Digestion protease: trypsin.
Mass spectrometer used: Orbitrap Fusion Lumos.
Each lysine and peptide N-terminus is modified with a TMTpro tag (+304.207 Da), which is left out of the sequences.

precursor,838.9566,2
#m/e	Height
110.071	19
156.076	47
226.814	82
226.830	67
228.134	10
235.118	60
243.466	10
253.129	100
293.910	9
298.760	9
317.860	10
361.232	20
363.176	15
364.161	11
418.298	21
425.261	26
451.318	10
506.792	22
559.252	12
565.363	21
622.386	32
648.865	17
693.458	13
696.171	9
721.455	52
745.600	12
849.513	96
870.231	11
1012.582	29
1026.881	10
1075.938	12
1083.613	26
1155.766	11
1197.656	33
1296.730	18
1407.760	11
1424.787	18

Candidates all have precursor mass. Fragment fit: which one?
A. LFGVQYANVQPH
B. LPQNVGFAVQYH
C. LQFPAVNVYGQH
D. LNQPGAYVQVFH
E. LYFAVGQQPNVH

A = LFGVQYANVQPH. Match counts for b and y ions: 12 for A, 2 for B, 2 for C, 2 for D and 3 for E.

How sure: very strong
Ion assignments: 110.071 Imm-H; 156.076 y1; 228.134 internal VQ; 235.118 y2-H2O; 253.129 y2; 363.176 y3-H2O; 364.161 y3-NH3; 418.298 b1; 565.363 b2; 622.386 b3; 693.458 a4; 721.455 b4; 849.513 b5; 1012.582 b6; 1083.613 b7; 1197.656 b8; 1296.730 b9; 1407.760 b10-NH3; 1424.787 b10